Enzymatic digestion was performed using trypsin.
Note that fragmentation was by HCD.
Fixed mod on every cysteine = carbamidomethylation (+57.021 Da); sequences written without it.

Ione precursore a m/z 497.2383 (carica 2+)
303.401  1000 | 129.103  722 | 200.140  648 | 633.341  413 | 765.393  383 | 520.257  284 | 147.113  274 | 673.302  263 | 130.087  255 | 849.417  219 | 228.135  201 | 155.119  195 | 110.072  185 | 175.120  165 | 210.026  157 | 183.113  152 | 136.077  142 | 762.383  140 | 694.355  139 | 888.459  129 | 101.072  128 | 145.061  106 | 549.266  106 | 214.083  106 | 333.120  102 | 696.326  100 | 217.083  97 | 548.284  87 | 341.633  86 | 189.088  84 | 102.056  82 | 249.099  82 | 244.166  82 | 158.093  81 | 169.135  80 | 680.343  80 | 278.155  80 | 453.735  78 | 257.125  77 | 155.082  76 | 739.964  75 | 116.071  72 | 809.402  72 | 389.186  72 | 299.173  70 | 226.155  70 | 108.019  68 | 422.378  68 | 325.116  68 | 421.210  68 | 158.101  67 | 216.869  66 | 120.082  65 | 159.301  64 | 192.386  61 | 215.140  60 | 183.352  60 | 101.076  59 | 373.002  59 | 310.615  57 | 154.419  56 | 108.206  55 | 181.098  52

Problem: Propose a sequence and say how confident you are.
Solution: GSSEINQMK
Conf.: very high
Other possibilities: n/a

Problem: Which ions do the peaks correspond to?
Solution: 147.113 (y1), 278.155 (y2), 520.257 (y4), 633.341 (y5), 762.383 (y6), 849.417 (y7), 145.061 (b2), 129.103 (y1-H2O), 130.087 (y1-NH3), 389.186 (y3-NH3), 214.083 (b3-H2O), 101.072 (imm Q), 102.056 (imm E)

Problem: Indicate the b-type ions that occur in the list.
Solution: b2.

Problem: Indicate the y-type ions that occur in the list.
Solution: y1, y2, y4, y5, y6 and y7.